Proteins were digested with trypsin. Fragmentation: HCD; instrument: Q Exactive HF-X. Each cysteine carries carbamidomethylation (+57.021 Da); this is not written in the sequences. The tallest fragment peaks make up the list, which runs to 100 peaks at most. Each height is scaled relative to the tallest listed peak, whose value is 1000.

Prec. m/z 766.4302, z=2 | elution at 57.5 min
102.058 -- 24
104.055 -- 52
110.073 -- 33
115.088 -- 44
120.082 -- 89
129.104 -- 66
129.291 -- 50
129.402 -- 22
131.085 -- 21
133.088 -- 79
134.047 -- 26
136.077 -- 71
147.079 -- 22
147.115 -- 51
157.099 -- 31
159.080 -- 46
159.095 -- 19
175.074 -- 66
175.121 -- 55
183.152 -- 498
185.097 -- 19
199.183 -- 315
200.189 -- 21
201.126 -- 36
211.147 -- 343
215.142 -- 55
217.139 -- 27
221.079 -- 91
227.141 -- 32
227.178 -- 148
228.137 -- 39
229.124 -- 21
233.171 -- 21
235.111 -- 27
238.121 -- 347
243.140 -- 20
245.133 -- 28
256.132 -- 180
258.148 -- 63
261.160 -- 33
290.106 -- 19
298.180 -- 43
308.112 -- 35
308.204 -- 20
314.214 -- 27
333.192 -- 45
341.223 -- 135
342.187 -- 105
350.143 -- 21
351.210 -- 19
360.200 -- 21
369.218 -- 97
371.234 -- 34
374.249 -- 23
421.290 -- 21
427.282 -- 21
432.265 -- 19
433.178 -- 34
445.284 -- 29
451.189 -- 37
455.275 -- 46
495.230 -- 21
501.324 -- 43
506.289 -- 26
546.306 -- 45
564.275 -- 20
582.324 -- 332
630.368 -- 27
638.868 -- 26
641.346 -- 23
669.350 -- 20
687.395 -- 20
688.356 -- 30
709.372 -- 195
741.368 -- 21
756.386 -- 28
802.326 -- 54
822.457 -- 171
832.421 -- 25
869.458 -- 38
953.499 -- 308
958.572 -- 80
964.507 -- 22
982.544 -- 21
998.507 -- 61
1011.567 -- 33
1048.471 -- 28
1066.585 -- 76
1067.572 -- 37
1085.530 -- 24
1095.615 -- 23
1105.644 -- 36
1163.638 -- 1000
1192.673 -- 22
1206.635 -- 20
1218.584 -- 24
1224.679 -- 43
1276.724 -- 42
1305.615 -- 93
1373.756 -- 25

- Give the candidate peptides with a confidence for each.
  ASPLPIMIYNVSAR (0.99)

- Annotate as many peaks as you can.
  104.055 Imm-M, 131.085 a2, 136.077 Imm-Y, 159.080 b2, 175.121 y1, 183.152 internal-PL-CO, 211.147 internal-PL, 217.139 internal-IM-CO, 228.137 a3, 238.121 b3-H2O, 245.133 internal-IM, 256.132 b3, 258.148 internal-VSA, 298.180 internal-SPL, 333.192 y3, 341.223 a4, 342.187 internal-PIM, 351.210 b4-H2O, 369.218 b4, 432.265 y4, 455.275 internal-LPIM, 546.306 y5, 582.324 y10²⁺, 638.868 y11²⁺, 687.395 y12²⁺, 709.372 y6, 822.457 y7, 953.499 y8, 1066.585 y9, 1163.638 y10, 1276.724 y11
Apparently also in the isolation window: LLSGLFVHDLESSD (2+, m/z 766.39): 134.047 y1, 221.079 y2, 227.178 b2, 308.112 y3, 314.214 b3, 371.234 b4, 802.326 y7, 982.544 b9, 1048.471 y9, 1218.584 y11, 1224.679 b11, 1305.615 y12